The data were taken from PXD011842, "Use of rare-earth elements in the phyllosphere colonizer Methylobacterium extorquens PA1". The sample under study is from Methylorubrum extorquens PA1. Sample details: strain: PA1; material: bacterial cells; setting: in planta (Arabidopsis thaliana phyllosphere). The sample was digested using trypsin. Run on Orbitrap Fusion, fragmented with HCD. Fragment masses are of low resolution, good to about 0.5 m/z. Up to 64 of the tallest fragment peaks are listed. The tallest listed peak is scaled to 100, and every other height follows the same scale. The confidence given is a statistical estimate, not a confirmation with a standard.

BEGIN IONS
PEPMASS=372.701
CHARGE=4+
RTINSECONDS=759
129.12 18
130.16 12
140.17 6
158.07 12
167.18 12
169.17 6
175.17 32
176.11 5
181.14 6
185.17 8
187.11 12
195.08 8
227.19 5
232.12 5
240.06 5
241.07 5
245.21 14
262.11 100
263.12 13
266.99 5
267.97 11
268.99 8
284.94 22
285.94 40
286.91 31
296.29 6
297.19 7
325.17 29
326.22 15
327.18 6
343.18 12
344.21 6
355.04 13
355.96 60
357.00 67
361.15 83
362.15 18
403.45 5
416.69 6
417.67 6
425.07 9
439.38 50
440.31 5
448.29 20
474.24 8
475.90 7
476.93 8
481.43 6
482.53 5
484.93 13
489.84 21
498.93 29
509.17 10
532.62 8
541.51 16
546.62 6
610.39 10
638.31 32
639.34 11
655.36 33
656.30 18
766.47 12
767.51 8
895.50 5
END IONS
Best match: EGRPSEKETLVSR, probability 0.99
Mods: none; Molecular formula: C61H106N20O23; Calculated mass: 1486.7740 Da; Bonds covered: 8 of 12; Source protein: Polyribonucleotide nucleotidyltransferase (pnp, A9W8P8); Residues: 81-93; Precursor neutral mass: 1486.775 Da; Order not shown by the fragments: E1-G2, P4-S5, K7-T9
Identified fragments: 175.17 (y1); 262.11 (y2); 361.15 (y3); 181.14 (y3 2+); 474.24 (y4); 416.69 (y7 2+); 481.43 (y8 2+); 187.11 (b2); 343.18 (b3); 158.07 (y1-NH3); 245.21 (y2-NH3); 169.17 (b2-H2O); 325.17 (b3-H2O); 509.17 (b5-H2O); 638.31 (b6-H2O); 895.50 (b8-H2O); 498.93 (b9-H2O 2+); 362.15 (y3 iso1); 639.34 (b6-H2O iso1)